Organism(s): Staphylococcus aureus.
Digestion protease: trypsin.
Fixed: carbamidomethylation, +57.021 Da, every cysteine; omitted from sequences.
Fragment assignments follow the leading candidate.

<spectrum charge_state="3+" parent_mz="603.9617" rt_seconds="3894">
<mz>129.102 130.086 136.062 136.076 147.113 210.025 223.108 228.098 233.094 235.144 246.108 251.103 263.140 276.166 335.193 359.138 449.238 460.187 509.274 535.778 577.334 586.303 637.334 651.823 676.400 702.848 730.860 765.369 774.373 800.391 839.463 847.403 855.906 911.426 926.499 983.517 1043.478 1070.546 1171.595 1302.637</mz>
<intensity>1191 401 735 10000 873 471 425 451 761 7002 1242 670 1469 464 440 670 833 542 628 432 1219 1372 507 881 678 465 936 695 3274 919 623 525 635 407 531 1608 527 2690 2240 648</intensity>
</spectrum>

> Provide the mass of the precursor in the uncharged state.
By the relation M = (m/z − 1.00728) × 3, M is 1808.863 Da.

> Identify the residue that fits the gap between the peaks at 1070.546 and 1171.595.
Gap of 101.049 observed, consistent with residue mass 101.048 for threonine (T).

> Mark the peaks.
{"y(1)": 147.113, "y(3)": 335.193, "y(4)": 449.238, "y(5)": 577.334, "y(6)": 676.400, "y(7)": 839.463, "y(8)": 926.499, "y(9)": 983.517, "y(10)": 1070.546, "y(10) 2+": 535.778, "y(11)": 1171.595, "y(11) 2+": 586.303, "y(12)": 1302.637, "y(12) 2+": 651.823, "y(14) 2+": 730.860, "y(15) 2+": 774.373, "y(16) 2+": 855.906, "b(2)": 263.140, "y(1)-H2O": 129.102, "y(1)-NH3": 130.086, "y(15)-H2O 2+": 765.369, "a(2)": 235.144, "internal-YS-CO": 223.108, "internal-SGT-H2O": 228.098, "internal-TM": 233.094, "internal-SGT": 246.108, "internal-YS": 251.103, "Imm-Y": 136.076}

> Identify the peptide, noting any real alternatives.
VYSGTMTSGSYVKNSTK - high, 99%

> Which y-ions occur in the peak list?
y1, y3, y4, y5, y6, y7, y8, y9, y10, y11, y12, y14, y15 and y16.